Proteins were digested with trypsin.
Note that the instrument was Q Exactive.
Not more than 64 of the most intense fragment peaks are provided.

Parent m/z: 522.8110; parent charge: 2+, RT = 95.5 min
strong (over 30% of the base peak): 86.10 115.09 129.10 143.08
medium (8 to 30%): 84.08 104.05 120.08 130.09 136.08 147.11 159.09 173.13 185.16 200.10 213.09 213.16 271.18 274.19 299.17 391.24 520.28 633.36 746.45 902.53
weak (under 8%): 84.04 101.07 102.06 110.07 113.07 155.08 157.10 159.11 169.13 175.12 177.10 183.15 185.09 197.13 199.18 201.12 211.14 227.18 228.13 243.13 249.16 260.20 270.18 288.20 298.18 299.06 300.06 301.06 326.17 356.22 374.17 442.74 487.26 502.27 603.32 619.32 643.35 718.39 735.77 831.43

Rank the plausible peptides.
AAGVILEMIK
P(correct): 99%

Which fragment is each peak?
86.10,imm(L/I)
129.10,y1-H2O
115.09,a2
143.08,b2
200.10,b3
185.16,internal VI-CO
271.18,a4
84.08,imm(K-NH3)
633.36,y5
746.45,y6
147.11,y1
520.28,y4
391.24,y3
130.09,y1-NH3
104.05,imm(M)
213.16,internal VI
902.53,y8
299.17,b4
356.22,internal ILE
270.18,internal GVI
243.13,internal LE
260.20,y2
374.17,internal LEM
487.26,internal ILEM
227.18,internal IL
228.13,internal AGV
102.06,imm(E)
199.18,internal IL-CO
84.04,imm(E-H2O)
502.27,y4-H2O
157.10,internal GV

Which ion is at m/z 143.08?
The peak at m/z 143.08 comes from b2, that is, the first 2 residues (AA), charge 1+.

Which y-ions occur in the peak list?
y1, y2, y3, y4, y5, y6 and y8.